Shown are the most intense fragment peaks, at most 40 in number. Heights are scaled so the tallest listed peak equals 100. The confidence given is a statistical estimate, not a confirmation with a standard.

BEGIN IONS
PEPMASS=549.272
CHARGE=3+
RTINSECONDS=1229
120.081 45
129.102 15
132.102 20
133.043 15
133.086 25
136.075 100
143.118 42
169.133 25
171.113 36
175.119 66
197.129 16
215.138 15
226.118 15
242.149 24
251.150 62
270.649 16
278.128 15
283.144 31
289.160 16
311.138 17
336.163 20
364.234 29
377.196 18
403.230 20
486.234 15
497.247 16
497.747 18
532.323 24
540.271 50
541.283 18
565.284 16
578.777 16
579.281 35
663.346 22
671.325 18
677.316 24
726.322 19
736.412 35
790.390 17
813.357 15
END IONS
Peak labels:
175.119: y1
278.128: y2
377.196: y3
726.322: y6
813.357: y7
251.150: b2
364.234: b3
532.323: b5-H2O
136.075: immonium Y
Sequence: LHLVSPADSGEYVCR (confident, 99%)
Modified residues: none | Share of listed intensity explained: 33% | Cleavages seen: 7 of 14 | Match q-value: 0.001 | Protein: Basement membrane-specific heparan sulfate proteoglycan core protein (HSPG2, P98160) | Position in protein: 2978-2992 | Organism: Homo sapiens | Neutral mass: 1644.794 Da

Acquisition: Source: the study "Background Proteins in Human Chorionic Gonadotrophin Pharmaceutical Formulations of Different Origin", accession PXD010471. The sample derives from Homo sapiens. The digesting enzyme was trypsin. The instrument was Q Exactive, and the fragmentation method was HCD.